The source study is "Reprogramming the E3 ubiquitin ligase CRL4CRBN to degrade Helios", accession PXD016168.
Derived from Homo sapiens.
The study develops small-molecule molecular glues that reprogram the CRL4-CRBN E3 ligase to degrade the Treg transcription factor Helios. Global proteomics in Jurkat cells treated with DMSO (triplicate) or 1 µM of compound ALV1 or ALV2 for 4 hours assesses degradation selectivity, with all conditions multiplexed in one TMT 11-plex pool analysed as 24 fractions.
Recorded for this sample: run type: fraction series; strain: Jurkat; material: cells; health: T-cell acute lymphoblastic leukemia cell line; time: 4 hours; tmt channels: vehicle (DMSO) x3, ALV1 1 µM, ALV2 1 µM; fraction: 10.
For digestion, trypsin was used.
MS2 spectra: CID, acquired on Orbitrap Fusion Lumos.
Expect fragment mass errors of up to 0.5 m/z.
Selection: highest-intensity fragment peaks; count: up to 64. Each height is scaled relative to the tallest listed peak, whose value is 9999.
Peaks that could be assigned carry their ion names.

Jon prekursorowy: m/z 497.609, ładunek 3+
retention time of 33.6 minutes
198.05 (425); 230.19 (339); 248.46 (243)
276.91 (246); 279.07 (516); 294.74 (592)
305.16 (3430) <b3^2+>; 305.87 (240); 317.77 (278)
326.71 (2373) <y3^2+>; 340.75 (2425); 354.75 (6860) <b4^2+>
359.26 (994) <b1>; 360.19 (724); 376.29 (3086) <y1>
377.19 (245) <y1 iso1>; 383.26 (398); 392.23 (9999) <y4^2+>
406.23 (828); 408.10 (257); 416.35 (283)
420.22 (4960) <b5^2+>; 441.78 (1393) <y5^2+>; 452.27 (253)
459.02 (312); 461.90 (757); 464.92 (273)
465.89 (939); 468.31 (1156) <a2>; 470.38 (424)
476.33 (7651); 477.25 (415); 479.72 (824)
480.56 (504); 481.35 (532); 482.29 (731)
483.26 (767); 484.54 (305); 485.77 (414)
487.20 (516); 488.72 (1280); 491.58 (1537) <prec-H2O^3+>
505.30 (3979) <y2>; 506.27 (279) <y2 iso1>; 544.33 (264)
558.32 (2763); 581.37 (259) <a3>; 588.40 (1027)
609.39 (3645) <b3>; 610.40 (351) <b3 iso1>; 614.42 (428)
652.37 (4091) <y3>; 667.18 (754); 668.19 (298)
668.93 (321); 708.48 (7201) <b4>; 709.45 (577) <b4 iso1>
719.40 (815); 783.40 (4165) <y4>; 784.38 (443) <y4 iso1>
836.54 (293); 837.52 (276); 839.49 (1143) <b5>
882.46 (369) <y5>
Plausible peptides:
1) (tmt)-EHLVMM(ox)EK(tmt) (99%)
PTMs: a TMT 6/10/11-plex tag on the N-terminus, oxidation on M6 and a TMT 6/10/11-plex tag on K8 | Elemental formula: C59[13C]8H113N13[15N]2O18S2 | Theoretical neutral mass: 1489.8039 Da | Matched intensity: 66% | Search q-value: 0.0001 | Species: Homo sapiens | Observed mass: 1489.805 Da